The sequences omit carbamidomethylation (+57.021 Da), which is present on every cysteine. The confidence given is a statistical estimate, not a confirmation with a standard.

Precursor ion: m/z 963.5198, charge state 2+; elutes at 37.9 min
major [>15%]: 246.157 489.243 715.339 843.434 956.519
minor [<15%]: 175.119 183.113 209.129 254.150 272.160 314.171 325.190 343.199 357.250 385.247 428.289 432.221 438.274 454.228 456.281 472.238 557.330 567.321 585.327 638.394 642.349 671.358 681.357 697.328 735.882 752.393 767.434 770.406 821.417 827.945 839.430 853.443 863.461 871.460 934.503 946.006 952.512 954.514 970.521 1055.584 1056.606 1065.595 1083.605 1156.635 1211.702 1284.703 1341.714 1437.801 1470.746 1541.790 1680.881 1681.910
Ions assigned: y1 +R at 175.119, y2 +A at 246.157, y4 +GE at 432.221, y5 +G at 489.243, y7 +PE at 715.339, y8 +K at 843.434, y9 +L at 956.519, y10 +V at 1055.584, y11 +T at 1156.635, y12 +Q at 1284.703, y13 +G at 1341.714, y13++ at 671.358, y14 +E at 1470.746, y14++ at 735.882, y15 +A at 1541.790, y16++ +L at 827.945, y17++ +A at 863.461, b3 +LSA at 272.160, b4 +L at 385.247, b5 +A at 456.281, b6 +E at 585.327, b7 +G at 642.349, b8 +Q at 770.406, b9 +T at 871.460, b10 +V at 970.521, b11 +L at 1083.605, b12 +K at 1211.702, b14 +PE at 1437.801, b17 +GGE at 1680.881, y7-H2O at 697.328, b2-H2O at 183.113, b3-H2O at 254.150, b5-H2O at 438.274, b6-H2O at 567.321, b8-H2O at 752.393, b9-H2O at 853.443, b10-H2O at 952.512, b11-H2O at 1065.595, a4 at 357.250, a5 at 428.289, a6 at 557.330, precursor-H2O++ at 954.514, internal LAE at 314.171, internal SALA at 343.199
Best hit: LSALAEGQTVLKPEGGEAR
Probability correct: 99%
Calculated monoisotopic mass: 1925.0218 Da
Explained intensity: 92%
Protein match: E3 ubiquitin-protein ligase RNF19B (RNF19B, Q6ZMZ0)
Location: 713-731
Order not shown by the fragments: L1-S2, P13-E14, G16-E17

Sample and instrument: The sample is from Homo sapiens. The spectra were recorded with HCD fragmentation.